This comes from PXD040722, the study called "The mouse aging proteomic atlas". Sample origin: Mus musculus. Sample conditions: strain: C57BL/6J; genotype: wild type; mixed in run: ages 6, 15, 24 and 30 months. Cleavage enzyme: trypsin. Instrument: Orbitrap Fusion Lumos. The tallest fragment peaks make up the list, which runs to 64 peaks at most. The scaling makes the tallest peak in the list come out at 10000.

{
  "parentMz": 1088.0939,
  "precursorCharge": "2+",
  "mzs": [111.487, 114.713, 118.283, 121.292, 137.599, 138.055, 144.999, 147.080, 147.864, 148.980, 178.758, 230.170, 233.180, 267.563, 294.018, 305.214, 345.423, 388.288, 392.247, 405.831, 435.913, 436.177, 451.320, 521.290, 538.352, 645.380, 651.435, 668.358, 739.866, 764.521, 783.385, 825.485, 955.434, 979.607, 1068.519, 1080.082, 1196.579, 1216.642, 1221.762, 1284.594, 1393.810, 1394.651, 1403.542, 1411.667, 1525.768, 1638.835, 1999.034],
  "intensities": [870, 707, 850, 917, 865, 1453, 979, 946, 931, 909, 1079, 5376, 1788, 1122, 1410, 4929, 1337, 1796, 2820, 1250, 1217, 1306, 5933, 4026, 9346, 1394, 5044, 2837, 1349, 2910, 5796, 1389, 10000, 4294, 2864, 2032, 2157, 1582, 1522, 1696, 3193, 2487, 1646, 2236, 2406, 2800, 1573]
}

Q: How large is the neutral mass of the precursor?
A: 2174.173 Da, i.e. (m/z − 1.00728) × 2.

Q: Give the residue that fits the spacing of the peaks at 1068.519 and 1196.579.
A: The interval measures 128.060 and matches glutamine (Q), residue mass 128.059.

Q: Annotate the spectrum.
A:
451.320  y1 +K(+304.21)
538.352  y2 +S
651.435  y3 +L
764.521  y4 +L
979.607  y6 +SQ
392.247  b1 +(+304.21)-S
521.290  b2 +E
668.358  b3 +F
783.385  b4 +D
955.434  b6 +GD
1068.519  b7 +L
1196.579  b8 +Q
1411.667  b10 +SQ
1394.651  b10-NH3
305.214  whole tag

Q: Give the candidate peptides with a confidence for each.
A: {"(+304.21)-SEFDGDLQSQLLSK(+304.21)": 0.99}

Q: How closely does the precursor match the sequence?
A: Theory gives m/z 1088.0931; the error is then +0.8 ppm.

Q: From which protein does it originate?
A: E3 ubiquitin-protein ligase MYCBP2 (Mycbp2, Q7TPH6), residues 1882 to 1895.

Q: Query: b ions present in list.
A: b1, b2, b3, b4, b6, b7, b8 and b10.

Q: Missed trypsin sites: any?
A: No, none.